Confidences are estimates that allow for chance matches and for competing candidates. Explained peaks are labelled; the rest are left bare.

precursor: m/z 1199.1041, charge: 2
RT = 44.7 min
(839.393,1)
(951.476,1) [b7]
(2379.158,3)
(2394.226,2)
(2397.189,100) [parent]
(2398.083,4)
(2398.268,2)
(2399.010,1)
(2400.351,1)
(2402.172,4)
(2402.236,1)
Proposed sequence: IYYFNHIAQENGLPNYEALK
Estimated probability: 0.60
Other possibilities: anything else - 0.40

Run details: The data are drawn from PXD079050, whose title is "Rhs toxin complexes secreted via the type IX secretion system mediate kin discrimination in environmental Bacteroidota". The sample comes from Chryseobacterium nematophagum. The study asks how Rhs toxin complexes (RtnA, RtnB, RtnC) of Chryseobacterium nematophagum are secreted and whether secretion depends on the type IX secretion system. Culture supernatant proteins (secretomes) from wild type and a T9SS mutant were compared by label-free proteomics, three replicates each. Recorded for this sample: material: culture supernatant (secreted proteins); time: overnight culture; extract: TCA precipitation. Proteins were digested with trypsin. Instrument | timsTOF HT.